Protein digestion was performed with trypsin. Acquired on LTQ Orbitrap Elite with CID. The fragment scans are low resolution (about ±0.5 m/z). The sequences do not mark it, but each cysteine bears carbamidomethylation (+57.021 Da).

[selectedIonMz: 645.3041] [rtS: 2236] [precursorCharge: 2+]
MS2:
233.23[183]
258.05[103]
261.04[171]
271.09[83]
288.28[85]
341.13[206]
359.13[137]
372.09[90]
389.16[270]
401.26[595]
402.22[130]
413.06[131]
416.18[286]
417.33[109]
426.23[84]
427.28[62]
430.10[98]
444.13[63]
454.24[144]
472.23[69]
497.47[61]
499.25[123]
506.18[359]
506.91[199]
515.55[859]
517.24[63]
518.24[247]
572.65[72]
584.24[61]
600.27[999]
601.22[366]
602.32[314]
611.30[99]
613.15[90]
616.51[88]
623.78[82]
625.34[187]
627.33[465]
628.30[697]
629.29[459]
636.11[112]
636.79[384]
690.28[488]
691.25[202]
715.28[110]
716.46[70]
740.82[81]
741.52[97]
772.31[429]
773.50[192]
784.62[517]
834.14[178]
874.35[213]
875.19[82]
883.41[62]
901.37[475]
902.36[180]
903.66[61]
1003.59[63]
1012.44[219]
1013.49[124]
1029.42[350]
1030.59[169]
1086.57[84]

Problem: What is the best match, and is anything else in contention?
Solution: FIQEGDPSPDGK (0.99)

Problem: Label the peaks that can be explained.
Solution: 600.27 = y(6), 515.55 = y(10)^2, 690.28 = b(6), 901.37 = y(9), 772.31 = y(8), 601.22 = y(6) iso1, 1029.42 = y(10), 416.18 = y(4), 389.16 = b(3), 518.24 = b(4), 1012.44 = y(10)-NH3, 874.35 = b(8), 691.25 = b(6) iso1, 773.50 = y(8) iso1, 233.23 = a(2), 902.36 = y(9) iso1, 261.04 = b(2), 1030.59 = y(10) iso1, 1013.49 = y(10)-NH3 iso1, 715.28 = y(7), 417.33 = y(4) iso1, 372.09 = b(3)-NH3, 1086.57 = b(10), 875.19 = b(8) iso1, 883.41 = y(9)-H2O

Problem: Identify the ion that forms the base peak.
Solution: The ion observed at m/z 600.27 is y(6). It represents the last 6 residues (PSPDGK), charge 1+.

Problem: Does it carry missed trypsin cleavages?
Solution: It has none.

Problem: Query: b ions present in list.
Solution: b2, b3, b4, b6, b8 and b10.